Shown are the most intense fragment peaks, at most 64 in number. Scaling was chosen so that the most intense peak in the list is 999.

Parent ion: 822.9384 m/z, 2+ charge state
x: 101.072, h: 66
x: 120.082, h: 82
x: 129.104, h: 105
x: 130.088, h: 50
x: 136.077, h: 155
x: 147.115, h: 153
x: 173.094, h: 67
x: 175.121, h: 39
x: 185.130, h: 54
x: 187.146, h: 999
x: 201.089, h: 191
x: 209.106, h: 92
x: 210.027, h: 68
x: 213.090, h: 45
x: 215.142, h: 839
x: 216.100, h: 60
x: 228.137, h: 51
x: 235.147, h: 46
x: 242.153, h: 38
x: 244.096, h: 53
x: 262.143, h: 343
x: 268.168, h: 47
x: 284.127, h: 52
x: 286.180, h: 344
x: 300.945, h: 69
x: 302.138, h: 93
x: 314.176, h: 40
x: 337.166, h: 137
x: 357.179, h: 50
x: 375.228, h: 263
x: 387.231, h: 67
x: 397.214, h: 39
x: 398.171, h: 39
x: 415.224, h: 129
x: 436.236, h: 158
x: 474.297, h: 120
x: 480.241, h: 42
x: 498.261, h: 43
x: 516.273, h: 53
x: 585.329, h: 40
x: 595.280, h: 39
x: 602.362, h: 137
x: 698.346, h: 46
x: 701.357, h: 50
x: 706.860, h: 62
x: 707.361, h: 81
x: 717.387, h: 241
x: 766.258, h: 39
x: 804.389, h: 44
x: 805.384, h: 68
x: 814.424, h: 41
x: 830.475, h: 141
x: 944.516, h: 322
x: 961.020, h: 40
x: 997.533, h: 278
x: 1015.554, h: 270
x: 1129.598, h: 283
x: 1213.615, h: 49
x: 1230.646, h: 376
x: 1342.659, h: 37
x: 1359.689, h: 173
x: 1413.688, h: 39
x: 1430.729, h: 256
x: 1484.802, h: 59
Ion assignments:
147.115,y(1) +K
262.143,y(2) +D
375.228,y(3) +I
474.297,y(4) +V
602.362,y(5) +Q
717.387,y(6) +D
830.475,y(7) +L
944.516,y(8) +N
1015.554,y(9) +A
1129.598,y(10) +N
1230.646,y(11) +T
1359.689,y(12) +E
1430.729,y(13) +A
215.142,b(2) +TL
286.180,b(3) +A
415.224,b(4) +E
516.273,b(5) +T
701.357,b(7) +NA
129.104,y(1)-H2O
130.088,y(1)-NH3
585.329,y(5)-NH3
1213.615,y(11)-NH3
1342.659,y(12)-NH3
706.860,y(13)-H2O++
707.361,y(13)-NH3++
268.168,b(3)-H2O
397.214,b(4)-H2O
498.261,b(5)-H2O
187.146,a(2)
387.231,a(4)
814.424,precursor-NH3++
173.094,int(AE-CO)
185.130,int(LA)
201.089,int(AE)
216.100,int(TN)
228.137,int(NL)
244.096,int(DQ)
284.127,int(AET-H2O)
302.138,int(AET)
314.176,int(LAE)
357.179,int(LDQ)
101.072,Imm-Q
Matches:
- TLAETNANLDQVIDK (0.99)
Elemental formula: C69H117N19O27
Calculated monoisotopic mass: 1643.8366 Da
Explained intensity: 81%
Cleavages seen: 13 of 14
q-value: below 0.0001
Protein's organism: Leuconostoc gelidum

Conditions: Sample details: material: bacterial cells; medium: meat simulation medium; time: exponential growth phase. Digestion protease: trypsin. Mass spectrometer: Q Exactive HF-X. Fragmentation method: HCD.